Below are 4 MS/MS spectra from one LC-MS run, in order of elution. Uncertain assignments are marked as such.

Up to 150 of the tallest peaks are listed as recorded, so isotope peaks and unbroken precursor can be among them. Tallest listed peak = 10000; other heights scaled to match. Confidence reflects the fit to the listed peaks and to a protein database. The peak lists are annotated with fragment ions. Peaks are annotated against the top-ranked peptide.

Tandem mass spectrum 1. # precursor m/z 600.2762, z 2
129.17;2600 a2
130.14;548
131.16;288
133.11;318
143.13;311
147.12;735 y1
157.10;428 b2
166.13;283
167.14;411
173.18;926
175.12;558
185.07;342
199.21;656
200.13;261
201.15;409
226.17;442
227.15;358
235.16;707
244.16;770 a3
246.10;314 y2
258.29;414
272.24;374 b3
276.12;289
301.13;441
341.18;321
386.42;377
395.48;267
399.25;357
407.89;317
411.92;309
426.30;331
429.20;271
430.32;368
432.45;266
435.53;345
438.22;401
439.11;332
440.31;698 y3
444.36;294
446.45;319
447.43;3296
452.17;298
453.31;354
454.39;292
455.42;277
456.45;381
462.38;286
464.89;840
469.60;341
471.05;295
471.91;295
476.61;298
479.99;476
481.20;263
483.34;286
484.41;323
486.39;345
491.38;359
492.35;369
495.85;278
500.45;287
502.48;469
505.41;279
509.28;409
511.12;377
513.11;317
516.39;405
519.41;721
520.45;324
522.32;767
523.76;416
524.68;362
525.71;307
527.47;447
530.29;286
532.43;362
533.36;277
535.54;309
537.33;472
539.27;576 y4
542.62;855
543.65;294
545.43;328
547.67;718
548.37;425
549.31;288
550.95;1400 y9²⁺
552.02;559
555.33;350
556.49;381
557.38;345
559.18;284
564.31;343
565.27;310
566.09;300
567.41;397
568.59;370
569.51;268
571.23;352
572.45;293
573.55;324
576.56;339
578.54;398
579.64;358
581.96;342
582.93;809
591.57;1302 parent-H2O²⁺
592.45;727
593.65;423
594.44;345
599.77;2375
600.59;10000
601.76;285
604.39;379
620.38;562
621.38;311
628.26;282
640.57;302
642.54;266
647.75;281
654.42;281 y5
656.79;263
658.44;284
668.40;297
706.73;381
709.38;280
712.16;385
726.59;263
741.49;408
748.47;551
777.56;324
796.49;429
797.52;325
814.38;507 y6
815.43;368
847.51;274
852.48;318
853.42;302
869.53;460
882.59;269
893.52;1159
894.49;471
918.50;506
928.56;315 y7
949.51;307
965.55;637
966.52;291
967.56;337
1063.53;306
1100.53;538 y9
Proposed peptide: VGDNC(cam)DVH(cam)VK
Match confidence: 90%
PTMs: carbamidomethylation on C5 and carbamidomethylation on H8
Formula: C48H78N16O18S
Calculated mass: 1198.5401 Da
Bonds covered: 9 of 9

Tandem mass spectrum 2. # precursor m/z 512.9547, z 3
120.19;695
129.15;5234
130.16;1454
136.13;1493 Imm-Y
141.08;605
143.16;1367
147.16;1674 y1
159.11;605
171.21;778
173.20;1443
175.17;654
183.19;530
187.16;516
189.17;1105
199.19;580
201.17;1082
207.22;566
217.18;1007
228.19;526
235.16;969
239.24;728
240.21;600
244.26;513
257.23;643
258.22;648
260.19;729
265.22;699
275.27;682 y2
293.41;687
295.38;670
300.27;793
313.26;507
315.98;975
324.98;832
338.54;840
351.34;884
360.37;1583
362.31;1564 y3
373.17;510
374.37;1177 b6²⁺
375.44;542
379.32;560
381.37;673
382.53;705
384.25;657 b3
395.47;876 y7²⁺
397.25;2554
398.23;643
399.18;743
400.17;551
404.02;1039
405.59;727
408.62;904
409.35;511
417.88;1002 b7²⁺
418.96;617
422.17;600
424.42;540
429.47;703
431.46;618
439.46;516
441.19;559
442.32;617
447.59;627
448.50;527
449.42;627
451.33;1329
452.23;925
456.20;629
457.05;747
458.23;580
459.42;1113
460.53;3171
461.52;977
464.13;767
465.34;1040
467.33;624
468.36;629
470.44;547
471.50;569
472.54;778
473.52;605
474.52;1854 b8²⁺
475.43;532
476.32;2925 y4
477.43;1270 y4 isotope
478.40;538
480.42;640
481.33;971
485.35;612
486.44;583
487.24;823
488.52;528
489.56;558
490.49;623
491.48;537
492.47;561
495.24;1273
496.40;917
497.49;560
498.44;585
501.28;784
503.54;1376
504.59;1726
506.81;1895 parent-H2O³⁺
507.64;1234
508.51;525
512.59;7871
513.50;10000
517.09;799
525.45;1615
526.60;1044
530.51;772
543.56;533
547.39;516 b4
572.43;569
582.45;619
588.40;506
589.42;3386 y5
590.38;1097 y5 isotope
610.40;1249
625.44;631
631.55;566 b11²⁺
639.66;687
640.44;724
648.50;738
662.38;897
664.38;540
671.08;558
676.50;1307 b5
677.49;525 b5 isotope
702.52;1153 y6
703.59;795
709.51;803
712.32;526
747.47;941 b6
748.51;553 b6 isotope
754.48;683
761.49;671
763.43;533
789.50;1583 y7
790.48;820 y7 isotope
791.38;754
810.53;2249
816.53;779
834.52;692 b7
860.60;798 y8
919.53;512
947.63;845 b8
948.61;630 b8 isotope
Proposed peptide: VRKYEASLINSQK as its M+1 isotope
Match confidence: 99%
PTMs: none
Formula: C67H114N20O21
Calculated mass: 1534.8467 Da
Bonds covered: 10 of 12
Protein's organism: Exaiptasia diaphana

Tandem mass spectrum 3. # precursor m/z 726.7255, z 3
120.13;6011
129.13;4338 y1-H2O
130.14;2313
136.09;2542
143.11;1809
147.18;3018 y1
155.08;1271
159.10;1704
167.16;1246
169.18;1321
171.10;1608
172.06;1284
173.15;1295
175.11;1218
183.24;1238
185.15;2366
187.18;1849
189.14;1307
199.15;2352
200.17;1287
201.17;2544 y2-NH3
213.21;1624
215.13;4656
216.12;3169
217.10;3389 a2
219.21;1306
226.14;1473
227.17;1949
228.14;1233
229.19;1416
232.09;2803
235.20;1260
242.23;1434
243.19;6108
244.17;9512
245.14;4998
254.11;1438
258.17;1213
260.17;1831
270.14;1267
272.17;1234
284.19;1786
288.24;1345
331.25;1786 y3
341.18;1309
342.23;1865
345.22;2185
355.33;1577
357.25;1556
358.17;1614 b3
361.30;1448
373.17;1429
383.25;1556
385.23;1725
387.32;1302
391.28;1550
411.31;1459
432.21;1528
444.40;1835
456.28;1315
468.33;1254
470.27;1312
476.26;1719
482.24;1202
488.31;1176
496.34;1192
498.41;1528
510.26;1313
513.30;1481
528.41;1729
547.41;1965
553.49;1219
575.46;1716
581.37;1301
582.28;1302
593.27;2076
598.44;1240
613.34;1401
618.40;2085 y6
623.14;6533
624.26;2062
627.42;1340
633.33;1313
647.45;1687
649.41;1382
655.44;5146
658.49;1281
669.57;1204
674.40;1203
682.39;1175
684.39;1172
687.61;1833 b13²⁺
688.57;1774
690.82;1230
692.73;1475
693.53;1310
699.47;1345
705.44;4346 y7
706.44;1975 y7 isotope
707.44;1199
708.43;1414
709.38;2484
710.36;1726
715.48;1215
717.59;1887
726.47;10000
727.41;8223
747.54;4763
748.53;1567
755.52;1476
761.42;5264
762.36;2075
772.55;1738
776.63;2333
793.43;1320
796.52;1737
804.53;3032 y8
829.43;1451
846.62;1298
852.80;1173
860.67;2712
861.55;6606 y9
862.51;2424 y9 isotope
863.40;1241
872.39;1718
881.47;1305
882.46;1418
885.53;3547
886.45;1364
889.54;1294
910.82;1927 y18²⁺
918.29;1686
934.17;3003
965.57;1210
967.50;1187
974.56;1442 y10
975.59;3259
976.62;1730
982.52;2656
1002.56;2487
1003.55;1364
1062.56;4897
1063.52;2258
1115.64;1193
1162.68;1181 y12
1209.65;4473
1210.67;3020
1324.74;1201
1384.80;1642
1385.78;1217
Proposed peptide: DEISTLDKLSTLGVSGETLAK as its M+1 isotope
Match confidence: 99%
PTMs: none
Formula: C93H161N23O36
Calculated mass: 2176.1475 Da
Bonds covered: 9 of 20
Protein's organism: Exaiptasia diaphana

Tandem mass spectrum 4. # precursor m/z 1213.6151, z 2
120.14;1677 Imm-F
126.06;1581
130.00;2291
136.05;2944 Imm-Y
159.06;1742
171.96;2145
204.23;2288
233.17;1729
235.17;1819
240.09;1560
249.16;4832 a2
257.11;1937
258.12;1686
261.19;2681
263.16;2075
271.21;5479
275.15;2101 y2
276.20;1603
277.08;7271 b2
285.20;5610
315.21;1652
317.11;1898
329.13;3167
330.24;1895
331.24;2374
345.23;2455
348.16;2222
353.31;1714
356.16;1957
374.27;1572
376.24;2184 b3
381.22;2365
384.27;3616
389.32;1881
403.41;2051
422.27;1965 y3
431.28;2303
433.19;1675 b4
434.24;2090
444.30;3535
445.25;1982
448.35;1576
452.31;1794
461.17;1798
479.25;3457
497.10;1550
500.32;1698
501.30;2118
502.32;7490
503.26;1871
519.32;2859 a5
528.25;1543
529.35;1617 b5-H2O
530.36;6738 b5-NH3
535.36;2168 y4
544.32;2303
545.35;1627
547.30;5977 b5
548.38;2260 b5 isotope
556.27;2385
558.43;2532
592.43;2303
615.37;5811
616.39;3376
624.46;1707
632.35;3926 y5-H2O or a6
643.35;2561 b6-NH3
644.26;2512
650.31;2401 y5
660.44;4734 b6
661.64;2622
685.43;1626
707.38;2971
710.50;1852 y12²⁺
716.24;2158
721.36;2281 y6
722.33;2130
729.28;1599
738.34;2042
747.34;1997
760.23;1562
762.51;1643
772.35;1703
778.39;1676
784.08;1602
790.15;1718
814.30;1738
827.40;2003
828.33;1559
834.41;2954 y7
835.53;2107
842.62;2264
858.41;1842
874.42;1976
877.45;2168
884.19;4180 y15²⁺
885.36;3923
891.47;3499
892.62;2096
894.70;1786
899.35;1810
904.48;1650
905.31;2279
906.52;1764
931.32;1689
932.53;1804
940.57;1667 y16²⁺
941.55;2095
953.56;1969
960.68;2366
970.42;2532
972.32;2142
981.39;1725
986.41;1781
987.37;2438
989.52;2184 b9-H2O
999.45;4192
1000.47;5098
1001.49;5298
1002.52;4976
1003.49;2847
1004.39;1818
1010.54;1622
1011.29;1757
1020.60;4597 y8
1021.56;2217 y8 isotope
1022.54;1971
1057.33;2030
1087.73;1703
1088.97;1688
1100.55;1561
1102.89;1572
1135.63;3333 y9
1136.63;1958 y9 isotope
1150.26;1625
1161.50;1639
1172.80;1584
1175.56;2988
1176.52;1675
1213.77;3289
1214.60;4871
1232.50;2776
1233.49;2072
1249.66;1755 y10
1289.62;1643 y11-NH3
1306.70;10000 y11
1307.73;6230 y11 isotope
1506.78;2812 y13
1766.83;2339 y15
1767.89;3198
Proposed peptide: IYVGNLPYSIGNDE(cam)LADLFQK
Match confidence: 65%

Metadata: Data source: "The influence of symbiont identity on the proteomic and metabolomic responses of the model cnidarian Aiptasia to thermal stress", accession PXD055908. Sample organism: Exaiptasia diaphana. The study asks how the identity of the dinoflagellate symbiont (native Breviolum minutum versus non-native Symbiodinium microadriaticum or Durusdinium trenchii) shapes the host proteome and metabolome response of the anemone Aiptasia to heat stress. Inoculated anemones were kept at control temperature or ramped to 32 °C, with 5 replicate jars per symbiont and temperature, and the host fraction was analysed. Host fraction separated from symbionts by centrifugation, freeze-dried; proteins from metabolite-extraction pellet by filter-aided prep (SDC, reduction, alkylation, trypsin), C18 desalting; nanoLC C18 gradient, Orbitrap Fusion Lumos DDA top-20 HCD, ion-trap MS2. Conditions of this sample: material: host tissue fraction (symbionts removed). Proteins were proteolysed with trypsin. Precursors were fragmented using HCD; instrument: Orbitrap Fusion Lumos. The fragment scans are low resolution (about ±0.5 m/z).